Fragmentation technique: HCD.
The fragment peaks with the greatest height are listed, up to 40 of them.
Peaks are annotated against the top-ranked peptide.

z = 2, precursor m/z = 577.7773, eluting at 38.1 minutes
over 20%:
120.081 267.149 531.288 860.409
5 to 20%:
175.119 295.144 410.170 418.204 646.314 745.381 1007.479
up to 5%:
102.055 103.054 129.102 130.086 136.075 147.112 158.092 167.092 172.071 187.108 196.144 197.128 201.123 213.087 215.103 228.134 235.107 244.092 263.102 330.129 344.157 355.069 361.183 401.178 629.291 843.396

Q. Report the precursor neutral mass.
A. Computed: 1153.540 Da. Method: (m/z − 1.00728) × 2.

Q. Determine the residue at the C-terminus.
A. Arginine [R].

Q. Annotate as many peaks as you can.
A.
Imm-E 102.055
Imm-F 120.081
y1-NH3 158.092
y1 175.119
internal DV-CO 187.108
internal DV 215.103
internal IGG 228.134
internal FD-CO 235.107
internal GGE 244.092
internal FD 263.102
a2 267.149
b2 295.144
internal DVD 330.129
y3-NH3 344.157
y3 361.183
y4-NH3 401.178
b3 410.170
y4 418.204
y5 531.288
y6-NH3 629.291
y6 646.314
y7 745.381
y8 860.409
y9 1007.479

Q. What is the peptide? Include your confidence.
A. FFDVDIGGER
Estimated confidence: confident
Also possible: nothing close

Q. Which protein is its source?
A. Peptidyl-prolyl cis-trans isomerase D (PPID, Q08752), residues 19 to 28.